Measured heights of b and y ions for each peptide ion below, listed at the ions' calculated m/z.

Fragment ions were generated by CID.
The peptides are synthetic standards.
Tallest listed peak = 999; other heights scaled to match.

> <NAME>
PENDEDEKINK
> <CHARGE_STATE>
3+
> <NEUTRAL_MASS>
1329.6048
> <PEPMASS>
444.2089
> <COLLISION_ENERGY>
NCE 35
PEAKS
- 131.081/4 y2^2
- 147.113/22 y1
- 227.103/55 b2
- 251.671/22 y4^2
- 261.156/44 y2
- 316.192/185 y5^2
- 341.146/39 b3
- 374.240/192 y3
- 438.227/999 y7^2
- 456.173/138 b4
- 479.193/9 b8^2
- 495.741/42 y8^2
- 502.335/30 y4
- 535.735/35 b9^2
- 552.762/268 y9^2
- 585.215/134 b5
- 592.757/58 b10^2
- 617.283/82 y10^2
- 631.377/23 y5
- 700.242/211 b6
- 746.404/22 y6
- 829.285/13 b7
- 875.447/9 y7
- 957.380/7 b8
- 990.474/2 y8
- 1070.464/2 b9

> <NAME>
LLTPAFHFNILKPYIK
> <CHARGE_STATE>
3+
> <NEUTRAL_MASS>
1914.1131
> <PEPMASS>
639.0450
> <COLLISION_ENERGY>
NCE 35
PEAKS
- 212.134/6 y3^2
- 227.175/56 b2
- 260.197/3 y2
- 328.223/83 b3
- 381.250/13 y6^2
- 423.260/7 y3
- 425.276/11 b4
- 437.792/13 y7^2
- 464.258/6 b8^2
- 494.813/10 y8^2
- 496.313/20 b5
- 520.313/34 y4
- 521.279/19 b9^2
- 568.347/47 y9^2
- 577.821/21 b10^2
- 634.364/10 b11^2
- 636.877/1 y10^2
- 648.408/16 y5
- 698.411/12 b12^2
- 710.411/63 y11^2
- 745.930/84 y12^2
- 746.937/29 b13^2
- 761.492/29 y6
- 780.440/29 b7
- 794.456/999 y13^2
- 828.469/14 b14^2
- 844.980/831 y14^2
- 874.576/11 y7
- 885.011/16 b15^2
- 901.522/29 y15^2
- 927.509/3 b8
- 988.619/7 y8
- 1041.552/10 b9
- 1135.687/2 y9
- 1154.636/1 b10
- 1267.720/1 b11
- 1272.746/1 y10
- 1395.815/1 b12
- 1419.815/1 y11

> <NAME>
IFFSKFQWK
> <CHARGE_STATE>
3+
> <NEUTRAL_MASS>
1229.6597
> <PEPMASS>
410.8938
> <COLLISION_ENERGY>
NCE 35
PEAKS
- 147.113/7 y1
- 167.100/1 y2^2
- 261.160/535 b2
- 304.663/18 y4^2
- 312.181/6 b5^2
- 333.192/30 y2
- 368.711/31 y5^2
- 385.715/7 b6^2
- 412.227/3 y6^2
- 449.745/3 b7^2
- 461.251/12 y3
- 495.260/5 b4
- 542.784/9 b8^2
- 559.295/999 y8^2
- 608.319/57 y4
- 623.355/5 b5
- 736.414/14 y5
- 770.424/1 b6
- 823.446/13 y6
- 898.482/1 b7

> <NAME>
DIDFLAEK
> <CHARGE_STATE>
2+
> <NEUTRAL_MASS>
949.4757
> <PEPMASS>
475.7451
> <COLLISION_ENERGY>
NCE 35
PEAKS
- 147.113/7 y1
- 229.118/280 b2
- 276.155/21 y2
- 304.176/1 y5^2
- 344.145/69 b3
- 347.193/61 y3
- 361.690/2 y6^2
- 418.232/11 y7^2
- 460.277/48 y4
- 491.214/20 b4
- 604.298/33 b5
- 607.345/132 y5
- 675.335/23 b6
- 722.372/999 y6
- 804.377/23 b7
- 835.456/1 y7

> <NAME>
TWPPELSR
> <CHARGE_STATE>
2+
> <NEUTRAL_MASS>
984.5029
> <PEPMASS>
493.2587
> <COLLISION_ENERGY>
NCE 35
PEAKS
- 175.119/7 y1
- 262.151/9 y2
- 288.134/564 b2
- 301.169/4 y5^2
- 349.695/999 y6^2
- 375.235/4 y3
- 385.187/12 b3
- 442.735/6 y7^2
- 482.240/6 b4
- 504.278/2 y4
- 601.330/28 y5
- 611.282/4 b5
- 698.383/991 y6
- 724.366/15 b6
- 811.398/3 b7

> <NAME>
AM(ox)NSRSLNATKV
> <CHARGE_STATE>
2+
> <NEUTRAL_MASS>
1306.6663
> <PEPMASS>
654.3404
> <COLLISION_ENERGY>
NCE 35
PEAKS
- 219.080/7 b2
- 246.181/131 y2
- 323.200/1 y6^2
- 333.123/6 b3
- 347.229/77 y3
- 418.266/51 y4
- 420.155/9 b4
- 444.767/3 y8^2
- 445.711/30 b8^2
- 481.230/81 b9^2
- 488.283/7 y9^2
- 531.753/72 b10^2
- 532.309/91 y5
- 545.304/57 y10^2
- 576.256/90 b5
- 595.801/199 b11^2
- 618.822/25 y11^2
- 645.393/316 y6
- 663.288/20 b6
- 732.425/29 y7
- 776.372/141 b7
- 888.526/11 y8
- 890.415/183 b8
- 961.452/431 b9
- 975.558/19 y9
- 1062.500/999 b10
- 1089.601/35 y10
- 1190.595/6 b11